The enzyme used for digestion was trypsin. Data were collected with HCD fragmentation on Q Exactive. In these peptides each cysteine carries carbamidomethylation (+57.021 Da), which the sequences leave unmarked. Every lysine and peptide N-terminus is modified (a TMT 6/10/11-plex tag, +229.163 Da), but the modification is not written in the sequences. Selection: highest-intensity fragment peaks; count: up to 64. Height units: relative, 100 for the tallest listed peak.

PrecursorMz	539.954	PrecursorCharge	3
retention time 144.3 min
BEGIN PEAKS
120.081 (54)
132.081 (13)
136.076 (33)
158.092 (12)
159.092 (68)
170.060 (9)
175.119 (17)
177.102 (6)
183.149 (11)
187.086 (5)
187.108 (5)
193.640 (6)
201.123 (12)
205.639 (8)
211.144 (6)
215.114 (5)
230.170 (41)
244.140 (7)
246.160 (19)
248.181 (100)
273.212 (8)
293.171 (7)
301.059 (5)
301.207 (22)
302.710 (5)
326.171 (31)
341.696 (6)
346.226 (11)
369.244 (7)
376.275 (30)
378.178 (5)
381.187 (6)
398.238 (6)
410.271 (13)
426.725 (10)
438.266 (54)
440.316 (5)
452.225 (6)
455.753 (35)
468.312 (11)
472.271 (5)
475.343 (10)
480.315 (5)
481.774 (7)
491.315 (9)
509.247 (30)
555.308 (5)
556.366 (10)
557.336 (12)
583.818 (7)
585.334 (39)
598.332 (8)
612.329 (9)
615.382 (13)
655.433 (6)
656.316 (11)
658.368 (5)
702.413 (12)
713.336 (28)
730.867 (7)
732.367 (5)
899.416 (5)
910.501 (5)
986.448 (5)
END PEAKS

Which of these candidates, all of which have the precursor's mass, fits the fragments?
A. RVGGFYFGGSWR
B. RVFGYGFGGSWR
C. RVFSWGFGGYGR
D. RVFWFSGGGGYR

The answer is RVFSWGFGGYGR, option C.

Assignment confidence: firm
Peak assignments: 120.08 = immonium F, 136.08 = immonium Y, 158.09 = y1-NH3, 159.09 = immonium W, 175.12 = y1, 193.64 = b1 2+, 215.11 = y2-NH3, 230.17 = whole tag, 378.18 = y3-NH3, 452.23 = y4, 468.31 = b2-NH3, 481.77 = b6 2+, 509.25 = y5, 555.31 = b7 2+, 583.82 = b8 2+, 612.33 = b9 2+, 615.38 = b3-NH3, 656.32 = y6, 702.41 = b4-NH3, 713.34 = y7, 899.42 = y8, 986.45 = y9